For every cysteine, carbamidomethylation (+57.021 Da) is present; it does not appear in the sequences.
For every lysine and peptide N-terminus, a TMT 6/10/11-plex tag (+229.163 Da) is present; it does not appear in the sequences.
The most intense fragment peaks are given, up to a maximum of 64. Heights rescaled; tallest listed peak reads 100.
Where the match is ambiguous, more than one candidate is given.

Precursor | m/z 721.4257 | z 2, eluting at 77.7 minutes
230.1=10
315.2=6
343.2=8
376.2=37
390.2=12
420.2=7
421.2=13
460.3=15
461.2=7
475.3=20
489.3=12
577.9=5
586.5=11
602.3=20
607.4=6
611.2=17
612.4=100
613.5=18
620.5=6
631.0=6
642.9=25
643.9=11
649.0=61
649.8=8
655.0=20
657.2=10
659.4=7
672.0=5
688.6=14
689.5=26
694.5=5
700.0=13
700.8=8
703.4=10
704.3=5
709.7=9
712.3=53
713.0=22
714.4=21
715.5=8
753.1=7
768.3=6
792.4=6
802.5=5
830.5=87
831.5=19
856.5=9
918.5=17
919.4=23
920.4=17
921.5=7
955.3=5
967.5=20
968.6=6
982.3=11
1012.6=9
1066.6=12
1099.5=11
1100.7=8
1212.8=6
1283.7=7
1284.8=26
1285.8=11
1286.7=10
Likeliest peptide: LSGVEDHVK - high, 99%
Elemental formula: C58[13C]8H110N14[15N]2O19; Precursor error: +1.8 ppm; Intensity explained: 43%; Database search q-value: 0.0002; Organism: Homo sapiens
Peak labels: 315.2 -> a1, 343.2 -> b1, 376.2 -> y1, 475.3 -> y2, 586.5 -> b4, 612.4 -> y3, 613.5 -> y3 iso1, 712.3 -> prec-H2O++, 802.5 -> a6, 830.5 -> b6, 831.5 -> b6 iso1, 856.5 -> y5, 967.5 -> b7, 968.6 -> b7 iso1, 1012.6 -> y7, 1066.6 -> b8, 1099.5 -> y8, 1100.7 -> y8 iso1

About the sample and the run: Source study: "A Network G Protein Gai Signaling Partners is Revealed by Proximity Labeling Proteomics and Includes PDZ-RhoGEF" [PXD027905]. The biological material was derived from Homo sapiens. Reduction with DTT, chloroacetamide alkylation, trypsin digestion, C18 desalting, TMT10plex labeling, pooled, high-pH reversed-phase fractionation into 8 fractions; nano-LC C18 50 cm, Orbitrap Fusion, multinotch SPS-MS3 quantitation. Protein digestion was performed with trypsin. Spectra were acquired by CID fragmentation; the instrument was Orbitrap Fusion. Fragments were measured at unit resolution, so match them within 0.5 m/z.